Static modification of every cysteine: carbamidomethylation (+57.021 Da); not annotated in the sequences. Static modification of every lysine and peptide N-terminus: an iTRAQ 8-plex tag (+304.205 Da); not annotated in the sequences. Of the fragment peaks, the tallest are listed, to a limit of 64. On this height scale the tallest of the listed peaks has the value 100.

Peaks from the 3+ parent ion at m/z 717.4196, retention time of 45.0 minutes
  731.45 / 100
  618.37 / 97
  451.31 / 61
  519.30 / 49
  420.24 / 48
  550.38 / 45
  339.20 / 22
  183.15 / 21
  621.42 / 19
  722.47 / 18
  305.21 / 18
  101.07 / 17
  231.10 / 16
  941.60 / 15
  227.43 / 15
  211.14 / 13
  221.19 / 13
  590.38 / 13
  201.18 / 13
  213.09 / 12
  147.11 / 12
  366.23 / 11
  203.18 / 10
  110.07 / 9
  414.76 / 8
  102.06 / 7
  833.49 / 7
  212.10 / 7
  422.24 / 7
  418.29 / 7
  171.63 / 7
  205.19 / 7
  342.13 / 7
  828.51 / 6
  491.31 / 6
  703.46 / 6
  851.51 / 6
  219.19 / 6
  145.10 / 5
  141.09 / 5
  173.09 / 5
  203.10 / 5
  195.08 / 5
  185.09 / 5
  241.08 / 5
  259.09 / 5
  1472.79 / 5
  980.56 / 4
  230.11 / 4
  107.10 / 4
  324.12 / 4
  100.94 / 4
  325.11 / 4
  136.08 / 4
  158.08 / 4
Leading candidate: DVVLPIQTEETAVK (confidence 99%)
PTMs: only the fixed ones | Elemental formula: C82[13C]14H164N22[15N]2O30 | Intensity explained: 76% | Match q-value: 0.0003 | Neutral mass: 2149.237 Da | Order not fixed by the main ion series: Q7-T8
What each peak is:
  731.45 / 100 [b4]
  618.37 / 97 [b3]
  451.31 / 61 [y1]
  519.30 / 49 [b2]
  420.24 / 48 [b1]
  550.38 / 45 [y2]
  339.20 / 22 [int. PIQ]
  183.15 / 21 [int. LP-CO]
  621.42 / 19 [y3]
  722.47 / 18 [y4]
  305.21 / 18 [tag ion]
  101.07 / 17 [imm. Q]
  231.10 / 16 [int. TE]
  941.60 / 15 [b6]
  227.43 / 15 [?]
  211.14 / 13 [int. LP]
  221.19 / 13 [?]
  590.38 / 13 [a3]
  201.18 / 13 [?]
  213.09 / 12 [?]
  147.11 / 12 [?]
  366.23 / 11 [?]
  203.18 / 10 [?]
  110.07 / 9 [?]
  414.76 / 8 [?]
  102.06 / 7 [imm. E]
  833.49 / 7 [y5-H2O]
  212.10 / 7 [int. QT-H2O]
  422.24 / 7 [?]
  418.29 / 7 [?]
  171.63 / 7 [?]
  205.19 / 7 [?]
  342.13 / 7 [?]
  828.51 / 6 [b5]
  491.31 / 6 [a2]
  703.46 / 6 [a4]
  851.51 / 6 [y5]
  219.19 / 6 [?]
  145.10 / 5 [?]
  141.09 / 5 [?]
  173.09 / 5 [int. TA]
  203.10 / 5 [int. TE-CO]
  195.08 / 5 [?]
  185.09 / 5 [?]
  241.08 / 5 [?]
  259.09 / 5 [?]
  1472.79 / 5 [?]
  980.56 / 4 [y6]
  230.11 / 4 [int. QT]
  107.10 / 4 [?]
  324.12 / 4 [?]
  100.94 / 4 [?]
  325.11 / 4 [?]
  136.08 / 4 [?]
  158.08 / 4 [?]

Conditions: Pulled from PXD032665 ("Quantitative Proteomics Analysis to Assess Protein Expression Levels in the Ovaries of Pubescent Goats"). Sample: Capra hircus. Experimental condition: strain: Anhui white goat; material: ovary; itraq mix: prepubertal and pubertal ovaries. Digestion of the proteins employed trypsin. These spectra were measured on Q Exactive HF.